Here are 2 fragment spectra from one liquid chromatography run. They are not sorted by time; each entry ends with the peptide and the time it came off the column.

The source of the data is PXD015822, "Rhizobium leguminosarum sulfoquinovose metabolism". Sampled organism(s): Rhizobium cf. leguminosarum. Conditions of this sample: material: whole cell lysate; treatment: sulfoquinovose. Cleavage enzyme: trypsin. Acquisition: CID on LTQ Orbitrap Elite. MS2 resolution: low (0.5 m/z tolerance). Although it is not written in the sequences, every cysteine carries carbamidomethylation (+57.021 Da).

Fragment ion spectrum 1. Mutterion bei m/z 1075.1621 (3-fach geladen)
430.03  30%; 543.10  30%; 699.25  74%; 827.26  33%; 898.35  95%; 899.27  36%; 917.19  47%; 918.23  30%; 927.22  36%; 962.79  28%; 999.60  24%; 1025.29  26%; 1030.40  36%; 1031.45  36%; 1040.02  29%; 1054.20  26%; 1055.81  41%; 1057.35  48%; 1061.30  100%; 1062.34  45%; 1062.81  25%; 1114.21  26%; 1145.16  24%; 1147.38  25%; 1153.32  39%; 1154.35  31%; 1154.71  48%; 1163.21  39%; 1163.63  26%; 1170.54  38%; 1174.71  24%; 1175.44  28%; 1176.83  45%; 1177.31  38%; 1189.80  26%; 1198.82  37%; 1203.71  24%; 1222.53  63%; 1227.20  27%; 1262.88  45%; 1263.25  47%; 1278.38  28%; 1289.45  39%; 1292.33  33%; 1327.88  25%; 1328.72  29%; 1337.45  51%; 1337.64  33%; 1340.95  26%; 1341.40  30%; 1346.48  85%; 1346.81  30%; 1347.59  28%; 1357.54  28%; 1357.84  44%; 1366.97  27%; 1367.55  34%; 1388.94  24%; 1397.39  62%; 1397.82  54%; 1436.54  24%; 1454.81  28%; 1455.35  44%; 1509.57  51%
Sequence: EKSEFSYGWNAQTGEYGDLYAQGVIDPAK (prob. 90%)
Ions assigned: y4 at 430.03, y5 at 543.10, y7 at 699.25, y8 at 827.26, y9 at 898.35, y9 isotope at 899.27, y18++ at 962.79, b18++ at 1025.29, y20++ at 1055.81, y10 at 1061.30, y10 isotope at 1062.34, b9 at 1114.21, b20++ at 1163.21, y22++ at 1176.83, b21-H2O++ at 1189.80, b21++ at 1198.82, b22++ at 1263.25, y12 at 1289.45, b24++ at 1341.40, y13 at 1346.48, y25-NH3++ or y25-H2O++ at 1366.97, b25-NH3++ or b25-H2O++ at 1388.94, b25++ at 1397.39, b26++ at 1455.35, y14 at 1509.57
RT (min): 117.7

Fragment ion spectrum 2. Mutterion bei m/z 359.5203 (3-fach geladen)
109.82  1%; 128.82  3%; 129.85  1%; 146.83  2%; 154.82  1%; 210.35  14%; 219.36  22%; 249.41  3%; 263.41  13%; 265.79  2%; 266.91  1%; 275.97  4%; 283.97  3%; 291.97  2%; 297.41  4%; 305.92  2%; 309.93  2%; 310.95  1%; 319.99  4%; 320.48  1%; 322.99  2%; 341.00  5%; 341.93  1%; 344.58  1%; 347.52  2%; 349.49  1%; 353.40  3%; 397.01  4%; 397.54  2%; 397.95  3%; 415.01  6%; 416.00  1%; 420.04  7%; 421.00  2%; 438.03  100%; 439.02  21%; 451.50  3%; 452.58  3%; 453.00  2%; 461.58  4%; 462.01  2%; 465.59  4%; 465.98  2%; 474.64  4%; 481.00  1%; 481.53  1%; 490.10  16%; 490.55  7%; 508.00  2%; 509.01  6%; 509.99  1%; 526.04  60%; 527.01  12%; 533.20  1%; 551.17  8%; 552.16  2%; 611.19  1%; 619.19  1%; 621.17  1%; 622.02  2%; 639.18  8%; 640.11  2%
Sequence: PGEGGQLPGHK (prob. 99%)
Ions assigned: y4++ at 219.36, b6++ at 263.41, b7++ at 319.99, y4 at 438.03, y4 isotope at 439.02, y9++ at 461.58, b10++ at 465.59, y10++ at 490.10, b6-NH3 at 509.01, b6-NH3 isotope at 509.99, b6 at 526.04, b6 isotope at 527.01, y5 at 551.17, y5 isotope at 552.16, b7 at 639.18, b7 isotope at 640.11
RT (min): 16.9